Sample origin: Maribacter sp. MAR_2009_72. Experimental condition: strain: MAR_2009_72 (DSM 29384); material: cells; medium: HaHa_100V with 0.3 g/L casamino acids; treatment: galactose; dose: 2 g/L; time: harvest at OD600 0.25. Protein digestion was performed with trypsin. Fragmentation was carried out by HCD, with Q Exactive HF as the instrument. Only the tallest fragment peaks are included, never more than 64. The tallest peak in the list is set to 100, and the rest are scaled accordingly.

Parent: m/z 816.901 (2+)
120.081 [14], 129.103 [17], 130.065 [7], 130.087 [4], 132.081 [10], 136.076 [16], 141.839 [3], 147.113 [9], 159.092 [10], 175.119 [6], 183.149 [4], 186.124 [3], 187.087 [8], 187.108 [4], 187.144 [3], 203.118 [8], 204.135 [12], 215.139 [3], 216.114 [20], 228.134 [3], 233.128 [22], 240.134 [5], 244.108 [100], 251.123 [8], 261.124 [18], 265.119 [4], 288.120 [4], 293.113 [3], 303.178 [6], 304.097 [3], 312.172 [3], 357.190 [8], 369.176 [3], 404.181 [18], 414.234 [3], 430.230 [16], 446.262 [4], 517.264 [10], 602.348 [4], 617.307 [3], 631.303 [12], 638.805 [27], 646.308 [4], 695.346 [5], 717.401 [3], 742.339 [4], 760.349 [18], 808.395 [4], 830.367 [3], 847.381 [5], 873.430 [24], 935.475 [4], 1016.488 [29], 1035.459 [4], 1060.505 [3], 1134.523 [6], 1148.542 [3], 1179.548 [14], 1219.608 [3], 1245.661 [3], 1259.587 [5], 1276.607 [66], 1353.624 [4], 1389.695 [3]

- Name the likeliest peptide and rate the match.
  GWLPYE[Methyl]IENSPEGK
Est. probability: 90%
Alternative assignments: -

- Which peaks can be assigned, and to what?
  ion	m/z
y_1-H2O+	129.103
y_1-NH3+	130.087
imm Y	136.076
y_1+	147.113
imm W	159.092
y_2-H2O+	186.124
y_2-NH3+	187.108
y_2+	204.135
a_2+	216.114
int(PY-CO)	233.128
b_2+	244.108
int(PY)	261.124
b_3+	357.190
int(PYE[Methyl])	404.181
y_4+	430.230
y_5+	517.264
b_5+	617.307
y_6+	631.303
y_11++	638.805
int(PYE[Methyl]IE)	646.308
y_12++	695.346
y_7-H2O+	742.339
y_7+	760.349
parent-NH3++	808.395
y_8+	873.430
y_9+	1016.488
y_10+	1179.548
y_11-NH3+	1259.587
y_11+	1276.607
y_12+	1389.695

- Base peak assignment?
  The peak at m/z 244.108 belongs to b_2+, i.e. the first 2 residues (GW), charge 1+.

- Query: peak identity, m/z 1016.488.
  The ion y_9+ gives the peak at m/z 1016.488; it corresponds to the last 9 residues (EIENSPEGK), charge 1+.

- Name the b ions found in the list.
  b2, b3 and b5.